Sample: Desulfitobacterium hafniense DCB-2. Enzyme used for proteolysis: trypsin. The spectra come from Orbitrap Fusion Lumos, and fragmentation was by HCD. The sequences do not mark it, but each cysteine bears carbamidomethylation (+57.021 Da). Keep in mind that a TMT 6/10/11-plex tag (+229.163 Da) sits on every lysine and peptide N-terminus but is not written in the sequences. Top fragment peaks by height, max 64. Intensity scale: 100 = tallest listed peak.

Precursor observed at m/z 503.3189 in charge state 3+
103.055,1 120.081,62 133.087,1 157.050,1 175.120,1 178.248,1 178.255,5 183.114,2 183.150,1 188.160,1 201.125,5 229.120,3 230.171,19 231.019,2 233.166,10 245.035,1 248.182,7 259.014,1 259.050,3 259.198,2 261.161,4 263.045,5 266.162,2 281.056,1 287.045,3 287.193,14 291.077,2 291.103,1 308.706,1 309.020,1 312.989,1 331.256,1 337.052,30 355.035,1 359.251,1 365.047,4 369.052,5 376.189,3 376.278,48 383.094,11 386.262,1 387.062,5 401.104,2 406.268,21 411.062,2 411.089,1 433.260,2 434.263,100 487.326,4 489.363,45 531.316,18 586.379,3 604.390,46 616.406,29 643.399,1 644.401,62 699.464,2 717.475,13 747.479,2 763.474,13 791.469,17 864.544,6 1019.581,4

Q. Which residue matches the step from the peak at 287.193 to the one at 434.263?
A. Taking the difference yields 147.070, in agreement with phenylalanine (F), residue mass 147.068.

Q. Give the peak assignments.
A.
434.26 b2
120.08 immonium F
644.40 b4
376.28 y1
604.39 y3
489.36 y2
616.41 a4
406.27 a2
230.17 intact tag
531.32 b3
791.47 b5
287.19 b1
717.48 y4
763.47 a5
233.17 int(IF-CO)
864.54 y5
201.13 int(LD-CO)
1019.58 b7
261.16 int(IF)
586.38 y3-H2O
229.12 int(LD)
376.19 int(FLD)
259.20 a1
699.46 y4-H2O
359.25 y1-NH3

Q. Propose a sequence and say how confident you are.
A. GFPIFLDLK - 0.99

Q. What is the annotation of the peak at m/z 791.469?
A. m/z 791.469 = b5; the first 5 residues (GFPIF), charge 1+.

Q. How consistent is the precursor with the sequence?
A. Calc. m/z 503.3145, error +8.8 ppm.

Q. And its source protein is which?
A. Orotidine 5'-phosphate decarboxylase (pyrF, B8FT07), residues 62 to 70.